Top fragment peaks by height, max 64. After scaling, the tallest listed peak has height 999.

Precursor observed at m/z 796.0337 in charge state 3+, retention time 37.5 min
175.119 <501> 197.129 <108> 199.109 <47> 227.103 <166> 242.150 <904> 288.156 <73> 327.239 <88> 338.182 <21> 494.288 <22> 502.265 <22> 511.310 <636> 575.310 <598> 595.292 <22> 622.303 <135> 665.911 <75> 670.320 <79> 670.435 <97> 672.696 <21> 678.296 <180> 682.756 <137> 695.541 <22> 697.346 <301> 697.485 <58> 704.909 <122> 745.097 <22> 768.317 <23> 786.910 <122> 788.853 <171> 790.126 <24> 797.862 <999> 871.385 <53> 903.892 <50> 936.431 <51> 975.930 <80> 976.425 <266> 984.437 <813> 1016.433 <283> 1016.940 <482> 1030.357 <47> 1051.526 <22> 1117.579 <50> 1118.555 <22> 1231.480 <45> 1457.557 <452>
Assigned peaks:
| m/z | ion |
|---|---|
| 175.119 | y_1 |
| 575.310 | y_4 |
| 288.156 | y_4 2+ |
| 502.265 | y_8 2+ |
| 1118.555 | y_9 |
| 595.292 | y_10 2+ |
| 1016.433 | y_17 2+ |
| 242.150 | b_3 |
| 511.310 | y_4-CH4SO |
| 984.437 | y_17-CH4SO 2+ |
| 936.431 | b_9-NH3 |
| 1016.940 | y_17 2+ isotope |
Interpretation: AGLLPEEENEDADQGKDPM[+15.9949]RR, highly likely, 90%
Modifications: oxidation on M19 | Monoisotopic mass: 2385.0867 Da | Mass error: -3.1 ppm | Matched intensity: 52% | Bonds covered: 7 of 20 | Measured neutral mass: 2385.079 Da

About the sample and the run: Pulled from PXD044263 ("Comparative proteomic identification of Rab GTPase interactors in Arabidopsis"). Sample from Arabidopsis thaliana. Sample details: strain: Col-0; material: roots; treatment: naphthyl acetic acid; dose: 5 µM; time: 3 days after treatment (17 days growth); medium: 0.3x Murashige and Skoog, 1% sucrose, liquid; extract: anti-GFP co-immunoprecipitation of crosslinked microsomes. The proteins had been digested by trypsin. These spectra were measured on Q Exactive.